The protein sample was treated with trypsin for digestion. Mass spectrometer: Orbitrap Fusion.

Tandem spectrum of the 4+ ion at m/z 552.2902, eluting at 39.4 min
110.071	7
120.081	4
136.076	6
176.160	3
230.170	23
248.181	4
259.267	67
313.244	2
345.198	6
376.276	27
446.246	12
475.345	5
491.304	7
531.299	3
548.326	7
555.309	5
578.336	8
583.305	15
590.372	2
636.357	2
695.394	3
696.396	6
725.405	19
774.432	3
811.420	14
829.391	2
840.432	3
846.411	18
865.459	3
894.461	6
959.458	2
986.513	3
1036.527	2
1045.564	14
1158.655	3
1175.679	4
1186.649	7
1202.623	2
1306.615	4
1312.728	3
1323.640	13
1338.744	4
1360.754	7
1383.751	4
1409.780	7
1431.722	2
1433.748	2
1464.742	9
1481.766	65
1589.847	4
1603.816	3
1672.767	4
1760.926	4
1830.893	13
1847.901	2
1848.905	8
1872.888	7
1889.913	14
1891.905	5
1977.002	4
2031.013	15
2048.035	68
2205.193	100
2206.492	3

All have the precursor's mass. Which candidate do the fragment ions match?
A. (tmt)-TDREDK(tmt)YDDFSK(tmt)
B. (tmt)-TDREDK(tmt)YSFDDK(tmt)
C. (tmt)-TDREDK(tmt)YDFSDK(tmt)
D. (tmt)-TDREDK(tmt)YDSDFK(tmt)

Answer: C ((tmt)-TDREDK(tmt)YDFSDK(tmt)). Counting the matched b and y ions gives 9 for A, 8 for B, 11 for C and 9 for D.

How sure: 0.90
Fragment annotation:
| m/z | ion |
|---|---|
| 376.276 | y(1) |
| 491.304 | y(2) |
| 578.336 | y(3) |
| 725.405 | y(4) |
| 840.432 | y(5) |
| 1360.754 | y(7) |
| 1760.926 | y(10) |
| 446.246 | b(2) |
| 846.411 | b(5) |
| 1481.766 | b(8) |
| 1830.893 | b(11) |
| 829.391 | b(5)-NH3 |
| 1186.649 | b(6)-NH3 |
| 1464.742 | b(8)-NH3 |
| 636.357 | int DK(tmt)Y |
| 120.081 | imm(F) |
| 136.076 | imm(Y) |
| 230.170 | intact tag |